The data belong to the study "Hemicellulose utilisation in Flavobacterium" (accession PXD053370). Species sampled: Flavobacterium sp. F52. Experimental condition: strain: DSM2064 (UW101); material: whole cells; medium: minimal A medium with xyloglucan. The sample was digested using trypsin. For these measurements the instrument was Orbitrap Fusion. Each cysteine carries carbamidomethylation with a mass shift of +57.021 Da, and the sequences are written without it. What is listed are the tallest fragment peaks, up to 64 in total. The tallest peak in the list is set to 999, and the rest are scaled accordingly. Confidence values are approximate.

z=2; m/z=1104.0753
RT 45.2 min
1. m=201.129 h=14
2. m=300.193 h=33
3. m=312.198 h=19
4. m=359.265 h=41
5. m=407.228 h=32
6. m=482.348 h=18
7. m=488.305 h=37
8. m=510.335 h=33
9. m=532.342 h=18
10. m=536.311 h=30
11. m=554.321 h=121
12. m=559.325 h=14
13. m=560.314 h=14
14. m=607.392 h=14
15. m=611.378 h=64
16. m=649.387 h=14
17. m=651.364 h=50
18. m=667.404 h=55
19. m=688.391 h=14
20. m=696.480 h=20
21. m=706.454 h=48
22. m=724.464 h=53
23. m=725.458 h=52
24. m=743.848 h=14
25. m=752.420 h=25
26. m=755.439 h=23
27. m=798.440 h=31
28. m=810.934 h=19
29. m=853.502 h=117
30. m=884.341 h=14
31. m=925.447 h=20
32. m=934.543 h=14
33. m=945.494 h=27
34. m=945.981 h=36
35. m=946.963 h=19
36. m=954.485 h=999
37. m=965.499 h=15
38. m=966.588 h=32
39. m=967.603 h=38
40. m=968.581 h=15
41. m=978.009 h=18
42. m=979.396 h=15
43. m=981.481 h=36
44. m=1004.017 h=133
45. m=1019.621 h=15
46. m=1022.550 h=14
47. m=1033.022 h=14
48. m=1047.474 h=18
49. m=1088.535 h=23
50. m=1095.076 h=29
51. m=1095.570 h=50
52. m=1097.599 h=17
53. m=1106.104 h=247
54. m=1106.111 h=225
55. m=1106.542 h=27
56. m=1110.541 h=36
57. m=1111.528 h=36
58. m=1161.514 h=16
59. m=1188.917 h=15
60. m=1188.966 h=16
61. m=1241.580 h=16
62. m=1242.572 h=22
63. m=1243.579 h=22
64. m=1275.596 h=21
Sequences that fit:
#1 SLVPITLELMENDTYELVK, confident, 99%
Modified residues: none | Molecular formula: C99H163N21O33S | Precursor mass error: -3.7 ppm | Backbone bonds with an ion: 13 of 18 | Precursor neutral mass: 2206.136 Da
Peak annotations: 300.19: b3; 359.27: y3; 488.31: y4; 510.34: b5; 554.32: internal-PITLE; 611.38: b6; 651.36: y5; 667.40: internal-PITLEL; 706.45: b7-18; 724.46: b7; 752.42: y6; 853.50: b8; 945.49: y16-18^2; 945.98: y16-17^2; 954.49: y16^2; 966.59: b9; 981.48: y8; 1004.02: y17^2; 1095.08: precursor-18^2; 1095.57: precursor-17^2; 1110.54: y9; 1241.58: y10